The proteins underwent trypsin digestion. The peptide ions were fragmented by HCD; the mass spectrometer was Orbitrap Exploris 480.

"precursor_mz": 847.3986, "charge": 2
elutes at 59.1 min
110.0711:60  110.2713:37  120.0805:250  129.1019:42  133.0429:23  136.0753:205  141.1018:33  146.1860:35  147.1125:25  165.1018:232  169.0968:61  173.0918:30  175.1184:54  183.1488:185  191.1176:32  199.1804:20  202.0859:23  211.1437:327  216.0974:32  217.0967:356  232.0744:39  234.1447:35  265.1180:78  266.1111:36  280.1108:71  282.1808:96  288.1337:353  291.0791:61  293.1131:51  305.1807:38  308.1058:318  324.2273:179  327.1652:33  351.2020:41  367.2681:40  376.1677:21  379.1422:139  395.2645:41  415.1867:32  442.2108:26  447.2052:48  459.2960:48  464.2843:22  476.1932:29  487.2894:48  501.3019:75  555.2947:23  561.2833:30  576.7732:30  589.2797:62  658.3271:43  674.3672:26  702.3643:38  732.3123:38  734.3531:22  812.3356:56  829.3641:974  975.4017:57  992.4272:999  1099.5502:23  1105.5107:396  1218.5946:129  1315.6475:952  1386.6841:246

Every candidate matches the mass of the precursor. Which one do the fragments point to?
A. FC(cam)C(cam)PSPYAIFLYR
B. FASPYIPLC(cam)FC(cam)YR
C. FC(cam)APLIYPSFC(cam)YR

Pick C, FC(cam)APLIYPSFC(cam)YR.

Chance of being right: 99%
Peak annotations:
120.0805: F immonium
133.0429: C(cam) immonium
136.0753: Y immonium
141.1018: int AP-CO
169.0968: int AP
175.1184: y1
183.1488: int PL-CO
211.1437: int PL
232.0744: int C(cam)A
280.1108: a2
282.1808: int APL
308.1058: b2
324.2273: int PLI
379.1422: b3
395.2645: int APLI
415.1867: y6 2+
442.2108: int C(cam)APL
476.1932: b4
487.2894: int PLIY
561.2833: a5
589.2797: b5
658.3271: y10 2+
674.3672: a6
702.3643: b6
732.3123: y5
812.3356: y6-NH3
829.3641: y6
975.4017: y7-NH3
992.4272: y7
1105.5107: y8
1218.5946: y9
1315.6475: y10
1386.6841: y11